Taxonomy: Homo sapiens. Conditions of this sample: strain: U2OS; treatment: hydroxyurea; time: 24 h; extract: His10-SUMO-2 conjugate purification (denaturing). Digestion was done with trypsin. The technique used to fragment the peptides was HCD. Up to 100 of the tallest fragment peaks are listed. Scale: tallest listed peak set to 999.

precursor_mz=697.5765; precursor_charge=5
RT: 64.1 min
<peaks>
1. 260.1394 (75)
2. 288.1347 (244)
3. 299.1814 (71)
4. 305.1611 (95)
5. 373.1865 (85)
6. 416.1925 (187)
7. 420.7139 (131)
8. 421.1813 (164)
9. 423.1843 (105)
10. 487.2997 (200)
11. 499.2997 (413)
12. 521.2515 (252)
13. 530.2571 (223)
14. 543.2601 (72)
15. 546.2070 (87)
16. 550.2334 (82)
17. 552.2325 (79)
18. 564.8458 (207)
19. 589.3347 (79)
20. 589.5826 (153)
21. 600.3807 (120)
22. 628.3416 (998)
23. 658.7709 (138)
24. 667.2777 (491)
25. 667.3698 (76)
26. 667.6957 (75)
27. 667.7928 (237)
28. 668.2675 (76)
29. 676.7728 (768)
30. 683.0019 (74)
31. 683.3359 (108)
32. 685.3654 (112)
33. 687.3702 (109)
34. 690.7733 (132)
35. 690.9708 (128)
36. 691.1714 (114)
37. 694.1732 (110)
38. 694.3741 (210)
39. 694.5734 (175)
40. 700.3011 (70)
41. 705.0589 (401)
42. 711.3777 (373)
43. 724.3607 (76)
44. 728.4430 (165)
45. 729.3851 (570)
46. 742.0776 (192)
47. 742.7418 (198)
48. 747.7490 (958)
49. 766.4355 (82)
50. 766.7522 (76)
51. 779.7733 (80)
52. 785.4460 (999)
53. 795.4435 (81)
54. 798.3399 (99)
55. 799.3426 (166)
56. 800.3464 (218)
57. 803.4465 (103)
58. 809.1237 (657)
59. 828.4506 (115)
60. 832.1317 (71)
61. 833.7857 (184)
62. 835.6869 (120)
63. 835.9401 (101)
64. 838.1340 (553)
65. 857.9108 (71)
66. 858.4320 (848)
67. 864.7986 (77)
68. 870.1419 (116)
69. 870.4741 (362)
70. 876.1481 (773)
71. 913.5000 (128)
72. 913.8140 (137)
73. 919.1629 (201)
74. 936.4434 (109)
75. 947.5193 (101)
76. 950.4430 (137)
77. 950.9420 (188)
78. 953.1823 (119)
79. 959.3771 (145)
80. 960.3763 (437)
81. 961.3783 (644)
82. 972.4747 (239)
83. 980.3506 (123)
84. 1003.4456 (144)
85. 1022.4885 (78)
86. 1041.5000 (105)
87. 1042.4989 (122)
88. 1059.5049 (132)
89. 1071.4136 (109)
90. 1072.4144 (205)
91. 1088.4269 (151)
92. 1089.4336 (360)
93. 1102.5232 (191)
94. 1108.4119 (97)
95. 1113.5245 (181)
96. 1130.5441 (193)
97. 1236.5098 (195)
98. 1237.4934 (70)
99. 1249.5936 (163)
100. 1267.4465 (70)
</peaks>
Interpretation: (+43.01)-VRSLETENSALQLQVTEREEVRGRELTGLK
Estimated confidence: 90%
PTMs: carbamylation on the N-terminus | Chemical formula: C145H251N47O52 | Theoretical neutral mass: 3482.8441 Da | Intensity explained: 47% | Cleavages seen: 12 of 29 | Organism: Homo sapiens
Annotated peaks: 564.8458 (y10^2), 667.3698 (y17^3), 705.0589 (y18^3), 747.7490 (y19^3), 785.4460 (y20^3), 809.1237 (y21^3), 838.1340 (y22^3), 876.1481 (y23^3), 919.1629 (y24^3), 299.1814 (b2), 499.2997 (b4), 628.3416 (b5), 729.3851 (b6), 858.4320 (b7), 972.4747 (b8), 1059.5049 (b9), 530.2571 (b9^2), 1130.5441 (b10), 711.3777 (b6-H2O), 420.7139 (b7-H2O^2), 1041.5000 (b9-H2O), 521.2515 (b9-H2O^2), 1113.5245 (b10-NH3), 694.1732 (precursor-NH3^5), 694.3741 (precursor-NH3^5 iso1), 694.5734 (precursor-NH3^5 iso2), 1042.4989 (b9-H2O iso1)